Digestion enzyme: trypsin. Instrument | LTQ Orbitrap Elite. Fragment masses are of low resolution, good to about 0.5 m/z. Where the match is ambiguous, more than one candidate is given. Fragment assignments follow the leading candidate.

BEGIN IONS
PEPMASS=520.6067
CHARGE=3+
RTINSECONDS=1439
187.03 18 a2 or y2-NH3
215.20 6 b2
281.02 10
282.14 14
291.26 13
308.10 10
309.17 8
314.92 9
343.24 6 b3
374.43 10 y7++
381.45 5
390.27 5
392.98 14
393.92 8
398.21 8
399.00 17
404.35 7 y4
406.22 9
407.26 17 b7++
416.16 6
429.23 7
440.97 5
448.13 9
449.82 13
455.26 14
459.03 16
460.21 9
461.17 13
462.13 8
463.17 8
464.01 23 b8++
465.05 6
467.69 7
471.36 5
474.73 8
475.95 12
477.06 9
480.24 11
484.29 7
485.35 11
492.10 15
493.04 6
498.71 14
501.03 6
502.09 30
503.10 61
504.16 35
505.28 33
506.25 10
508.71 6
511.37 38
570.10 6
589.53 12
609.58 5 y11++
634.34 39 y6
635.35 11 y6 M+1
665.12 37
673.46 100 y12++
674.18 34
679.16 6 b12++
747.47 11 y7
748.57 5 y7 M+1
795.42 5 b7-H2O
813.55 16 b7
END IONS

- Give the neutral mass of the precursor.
  The m/z less the proton mass (1.00728), all multiplied by 3, is 1558.798 Da.

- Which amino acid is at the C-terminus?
  Lysine, i.e. K.

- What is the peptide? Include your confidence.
  TLQRADQIETAEGK
Posterior probability: 99%

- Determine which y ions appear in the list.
  y4, y6, y7, y11 and y12.